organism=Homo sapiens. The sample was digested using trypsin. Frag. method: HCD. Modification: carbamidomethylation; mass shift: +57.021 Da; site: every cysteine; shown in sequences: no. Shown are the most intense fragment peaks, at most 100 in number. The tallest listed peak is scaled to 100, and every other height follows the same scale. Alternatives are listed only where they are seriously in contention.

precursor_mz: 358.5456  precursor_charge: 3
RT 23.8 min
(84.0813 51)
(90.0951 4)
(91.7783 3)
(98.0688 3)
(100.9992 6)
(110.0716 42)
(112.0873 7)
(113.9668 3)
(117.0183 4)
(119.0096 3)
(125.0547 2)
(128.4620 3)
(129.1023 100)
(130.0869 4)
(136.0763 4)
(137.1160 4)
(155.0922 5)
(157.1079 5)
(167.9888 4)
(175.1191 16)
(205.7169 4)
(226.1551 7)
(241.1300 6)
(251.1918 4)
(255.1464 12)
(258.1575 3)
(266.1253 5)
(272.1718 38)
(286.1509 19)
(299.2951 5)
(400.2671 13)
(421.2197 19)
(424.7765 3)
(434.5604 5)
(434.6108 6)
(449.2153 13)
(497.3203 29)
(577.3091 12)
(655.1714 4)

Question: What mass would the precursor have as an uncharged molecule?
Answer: By the relation M = (m/z − 1.00728) × 3, M is 1072.615 Da.

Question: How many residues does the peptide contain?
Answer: Length: 8 residues.

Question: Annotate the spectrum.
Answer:
175.12	y(1) +R
272.17	y(2) +P
400.27	y(3) +K
497.32	y(4) +P
286.15	b(2) +RE
449.22	b(3) +Y
577.31	b(4) +K
157.11	y(1)-H2O
255.15	y(2)-NH3
258.16	a(2)
421.22	a(3)
84.08	imm. K-NH3
112.09	imm. R-NH3
136.08	imm. Y

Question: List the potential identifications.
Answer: REYKPKPR
Est. probability: 99%
Close rivals: n/a

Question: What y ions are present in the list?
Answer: y1, y2, y3 and y4.

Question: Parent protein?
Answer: Endophilin-A2 (SH3GL1, Q99961), residues 253 to 260.

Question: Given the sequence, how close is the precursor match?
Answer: That is an error of +0.8 ppm, since the calculated m/z is 358.5453.